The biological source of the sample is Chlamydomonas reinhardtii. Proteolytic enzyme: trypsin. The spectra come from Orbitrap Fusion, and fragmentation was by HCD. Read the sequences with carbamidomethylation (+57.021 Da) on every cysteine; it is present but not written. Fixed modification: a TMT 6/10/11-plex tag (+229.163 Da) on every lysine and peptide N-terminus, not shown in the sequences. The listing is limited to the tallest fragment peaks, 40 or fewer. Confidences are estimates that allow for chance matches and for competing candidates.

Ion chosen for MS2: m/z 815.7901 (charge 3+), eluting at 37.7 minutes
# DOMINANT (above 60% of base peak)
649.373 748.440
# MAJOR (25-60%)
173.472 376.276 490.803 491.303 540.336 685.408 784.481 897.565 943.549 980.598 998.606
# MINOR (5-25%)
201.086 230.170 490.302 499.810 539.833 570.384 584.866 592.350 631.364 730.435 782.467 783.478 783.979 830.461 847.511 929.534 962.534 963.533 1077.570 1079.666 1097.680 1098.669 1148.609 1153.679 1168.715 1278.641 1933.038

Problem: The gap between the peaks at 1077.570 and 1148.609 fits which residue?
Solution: Between the peaks lies a gap of 71.039, matching alanine (A), for which the residue mass is 71.037.

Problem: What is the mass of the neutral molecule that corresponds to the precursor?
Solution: 2444.348 Da; that is (m/z − 1.00728) times 3.

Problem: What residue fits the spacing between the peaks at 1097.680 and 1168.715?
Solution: Measured gap 71.035 versus residue mass 71.037: a match to alanine (A).

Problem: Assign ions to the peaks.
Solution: 376.28 (y1), 491.30 (y2), 592.35 (y3), 649.37 (y4), 748.44 (y5), 847.51 (y6), 962.53 (y7), 1077.57 (y8), 1148.61 (y9), 570.38 (b3), 685.41 (b4), 784.48 (b5), 897.57 (b6), 998.61 (b7), 1097.68 (b8), 1168.72 (b9), 631.36 (y4-18), 730.44 (y5-18), 980.60 (b7-18), 1079.67 (b8-18), 201.09 (int AE), 230.17 (cleaved tag)

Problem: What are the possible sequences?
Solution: NLLDVITVAEADDVVGTDK (near certain, 99%)

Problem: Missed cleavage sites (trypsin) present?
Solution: None present.

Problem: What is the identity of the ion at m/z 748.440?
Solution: The peak at m/z 748.440 comes from y5, that is, the last 5 residues (VGTDK), charge 1+.

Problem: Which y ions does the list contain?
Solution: y1, y2, y3, y4, y5, y6, y7, y8 and y9.